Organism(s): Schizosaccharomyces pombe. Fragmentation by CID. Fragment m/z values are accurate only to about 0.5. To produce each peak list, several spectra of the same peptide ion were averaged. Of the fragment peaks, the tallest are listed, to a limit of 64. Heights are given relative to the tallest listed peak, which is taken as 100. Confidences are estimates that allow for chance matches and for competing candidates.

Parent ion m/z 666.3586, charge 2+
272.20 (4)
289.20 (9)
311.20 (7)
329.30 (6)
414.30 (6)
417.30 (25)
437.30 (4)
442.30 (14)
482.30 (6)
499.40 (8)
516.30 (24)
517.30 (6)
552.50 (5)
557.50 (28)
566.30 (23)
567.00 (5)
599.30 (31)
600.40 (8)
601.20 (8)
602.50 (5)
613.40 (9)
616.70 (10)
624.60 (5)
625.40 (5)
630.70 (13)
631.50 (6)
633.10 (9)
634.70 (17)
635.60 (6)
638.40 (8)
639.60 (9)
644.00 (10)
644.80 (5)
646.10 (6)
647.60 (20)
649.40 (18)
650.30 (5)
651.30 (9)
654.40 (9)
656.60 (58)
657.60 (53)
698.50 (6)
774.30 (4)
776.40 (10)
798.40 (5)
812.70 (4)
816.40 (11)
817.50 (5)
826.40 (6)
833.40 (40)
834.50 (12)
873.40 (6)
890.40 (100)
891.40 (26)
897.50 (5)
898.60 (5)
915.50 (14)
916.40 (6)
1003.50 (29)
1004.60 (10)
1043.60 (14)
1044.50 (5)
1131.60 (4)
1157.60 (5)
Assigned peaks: y(2) at 289.20; y(3) at 417.30; y(4) at 516.30; y(6) at 776.40; y(7) at 833.40; y(8) at 890.40; y(9) at 1003.50; y(10) at 1131.60; y(10)²⁺ at 566.30; b(3) at 329.30; b(4) at 442.30; b(8) at 816.40; b(9) at 915.50; b(10) at 1043.60; b(11) at 1157.60; y(2)-NH3 at 272.20; y(8)-NH3 at 873.40; b(3)-H2O at 311.20; b(5)-NH3 at 482.30; b(7)-H2O at 651.30; b(8)-H2O at 798.40; b(9)-H2O at 897.50; a(4) at 414.30; y(4) M+1 at 517.30; b(8) M+1 at 817.50; y(7) M+1 at 834.50; y(8) M+1 at 891.40; b(9) M+1 at 916.40; y(9) M+1 at 1004.60; b(10) M+1 at 1044.50
Putative peptide: VTQLGGLM[Oxidation]VQNR
How sure: almost certain, 99%
Mods: oxidation on M8
Calculated monoisotopic mass: 1330.7027 Da
From protein: Protein phosphatase 2C homolog 1 (ptc1, P40371)
Order not shown by the fragments: V1-T2, L7-M8